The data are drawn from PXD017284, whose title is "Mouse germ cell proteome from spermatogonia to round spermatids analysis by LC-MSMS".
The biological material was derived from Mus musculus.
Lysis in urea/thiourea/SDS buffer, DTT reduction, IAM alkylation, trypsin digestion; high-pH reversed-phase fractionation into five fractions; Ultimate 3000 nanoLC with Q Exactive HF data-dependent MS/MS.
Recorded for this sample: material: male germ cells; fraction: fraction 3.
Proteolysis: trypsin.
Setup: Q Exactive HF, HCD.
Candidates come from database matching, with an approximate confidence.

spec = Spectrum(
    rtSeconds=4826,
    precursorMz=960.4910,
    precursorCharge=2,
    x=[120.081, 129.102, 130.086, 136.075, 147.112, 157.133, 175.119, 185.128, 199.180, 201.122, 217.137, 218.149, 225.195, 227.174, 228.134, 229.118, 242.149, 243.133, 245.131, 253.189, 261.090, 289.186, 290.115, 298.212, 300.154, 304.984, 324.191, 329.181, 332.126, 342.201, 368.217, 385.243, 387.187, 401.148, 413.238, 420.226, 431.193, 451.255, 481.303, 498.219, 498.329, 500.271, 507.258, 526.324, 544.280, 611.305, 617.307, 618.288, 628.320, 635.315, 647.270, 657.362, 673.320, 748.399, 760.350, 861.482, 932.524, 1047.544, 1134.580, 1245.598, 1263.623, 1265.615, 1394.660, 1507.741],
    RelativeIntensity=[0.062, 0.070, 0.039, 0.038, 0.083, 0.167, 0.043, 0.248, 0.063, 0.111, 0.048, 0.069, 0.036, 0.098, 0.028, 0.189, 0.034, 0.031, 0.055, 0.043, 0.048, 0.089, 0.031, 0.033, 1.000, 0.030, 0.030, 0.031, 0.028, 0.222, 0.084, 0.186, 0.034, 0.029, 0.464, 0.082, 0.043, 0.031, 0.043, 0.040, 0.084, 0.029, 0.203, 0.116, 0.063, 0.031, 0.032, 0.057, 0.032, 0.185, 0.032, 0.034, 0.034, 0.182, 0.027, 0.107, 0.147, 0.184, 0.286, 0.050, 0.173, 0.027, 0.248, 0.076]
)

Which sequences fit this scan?
ALDLLMESN(deam)AIIQSMAAK
Assignment confidence: 99%

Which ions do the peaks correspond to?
[(129.102, "y1-H2O"), (130.086, "y1-NH3"), (147.112, "y1"), (157.133, "a2"), (185.128, "b2"), (199.180, "LL-CO internal"), (201.122, "y2-NH3"), (217.137, "LM-CO internal"), (218.149, "y2"), (227.174, "LL internal"), (229.118, "LD internal"), (242.149, "IQ internal"), (245.131, "LM internal"), (261.090, "ME internal"), (289.186, "y3"), (290.115, "SMA internal"), (298.212, "AII internal"), (300.154, "b3"), (329.181, "IQS internal"), (342.201, "LDL internal"), (385.243, "a4"), (387.187, "SN(deam)AI internal"), (413.238, "b4"), (420.226, "y4"), (498.329, "a5"), (507.258, "y5"), (526.324, "b5"), (617.307, "y6-H2O"), (618.288, "y6-NH3"), (635.315, "y6"), (657.362, "b6"), (748.399, "y7"), (861.482, "y8"), (932.524, "y9"), (1047.544, "y10"), (1134.580, "y11"), (1263.623, "y12"), (1394.660, "y13"), (1507.741, "y14")]